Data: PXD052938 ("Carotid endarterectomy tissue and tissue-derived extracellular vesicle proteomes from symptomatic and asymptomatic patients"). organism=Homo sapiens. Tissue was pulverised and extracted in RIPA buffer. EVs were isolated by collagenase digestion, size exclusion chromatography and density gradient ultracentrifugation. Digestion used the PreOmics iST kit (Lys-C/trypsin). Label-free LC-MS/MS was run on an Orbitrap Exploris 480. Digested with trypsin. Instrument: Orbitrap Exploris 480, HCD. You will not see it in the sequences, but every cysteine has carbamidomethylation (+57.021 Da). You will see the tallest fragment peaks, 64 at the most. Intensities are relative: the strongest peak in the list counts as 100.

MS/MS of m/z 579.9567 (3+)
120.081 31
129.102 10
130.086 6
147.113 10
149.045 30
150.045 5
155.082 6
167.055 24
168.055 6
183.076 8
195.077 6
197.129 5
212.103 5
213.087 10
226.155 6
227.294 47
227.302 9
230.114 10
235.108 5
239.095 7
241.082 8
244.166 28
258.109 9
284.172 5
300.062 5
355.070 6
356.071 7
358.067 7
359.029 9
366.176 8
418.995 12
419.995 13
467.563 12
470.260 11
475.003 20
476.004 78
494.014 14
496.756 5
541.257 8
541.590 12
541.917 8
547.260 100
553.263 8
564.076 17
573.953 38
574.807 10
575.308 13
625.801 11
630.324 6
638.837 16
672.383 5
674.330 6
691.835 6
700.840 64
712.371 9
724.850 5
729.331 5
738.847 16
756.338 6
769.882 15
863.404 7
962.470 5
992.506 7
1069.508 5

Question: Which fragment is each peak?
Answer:
  120.08 imm F
  129.10 y1-H2O
  130.09 y1-NH3
  147.11 y1
  183.08 b2-NH3
  226.16 y2-H2O
  244.17 y2
  470.26 y4
  496.76 y10^2
  547.26 internal-DFQR
  573.95 p-H2O^3
  574.81 y11^2
  575.31 y11^2+i
  625.80 b12-H2O^2
  630.32 y12-NH3^2
  638.84 y12^2
  674.33 b13-H2O^2
  712.37 y13^2
  729.33 b6-NH3
  738.85 b14-H2O^2
  769.88 y14^2
  992.51 y10

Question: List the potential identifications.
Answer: QADFQRPPGAAEPEPK [99%]

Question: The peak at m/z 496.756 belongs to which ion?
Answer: The ion y10^2 accounts for m/z 496.756: the last 10 residues (PPGAAEPEPK), charge 2+.

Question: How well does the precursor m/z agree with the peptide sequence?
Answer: Against the calculated m/z of 579.9567, the error is 0.0 ppm.

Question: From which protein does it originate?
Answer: Leukocyte immunoglobulin-like receptor subfamily B member 4 (LILRB4, Q8NHJ6), residues 295 to 310.

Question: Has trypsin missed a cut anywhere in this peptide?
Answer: Zero.